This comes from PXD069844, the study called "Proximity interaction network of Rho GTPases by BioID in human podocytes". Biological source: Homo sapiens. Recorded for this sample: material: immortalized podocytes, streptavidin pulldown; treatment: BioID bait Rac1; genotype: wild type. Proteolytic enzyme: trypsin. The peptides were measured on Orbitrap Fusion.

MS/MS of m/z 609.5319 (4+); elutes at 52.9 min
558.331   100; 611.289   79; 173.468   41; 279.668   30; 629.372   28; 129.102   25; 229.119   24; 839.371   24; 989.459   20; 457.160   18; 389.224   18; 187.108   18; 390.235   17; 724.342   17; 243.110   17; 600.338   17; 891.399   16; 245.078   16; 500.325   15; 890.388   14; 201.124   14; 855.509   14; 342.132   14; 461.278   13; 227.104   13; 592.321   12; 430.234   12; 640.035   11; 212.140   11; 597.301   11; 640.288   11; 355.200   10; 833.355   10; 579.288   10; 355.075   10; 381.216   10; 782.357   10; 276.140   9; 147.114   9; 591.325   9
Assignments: 147.114 is y1, 390.235 is y3, 461.278 is y4, 558.331 is y5, 279.668 is y5²⁺, 629.372 is y6, 276.140 is b2, 389.224 is b3, 611.289 is b11²⁺, 724.342 is b13²⁺, 839.371 is b15²⁺, 129.102 is y1-H2O, 187.108 is y2-NH3, 833.355 is y16-H2O²⁺, 212.140 is b2-CH4SO, 597.301 is b5-H2O, 227.104 is int. PE, 245.078 is int. ED, 342.132 is int. PED, 355.200 is int. PAK[Carboxymethyl], 457.160 is int. PEDD
Putative peptide: M[Oxidation]KLPEHPEGGEPEDDEAPAK[Carboxymethyl]GK [0.40]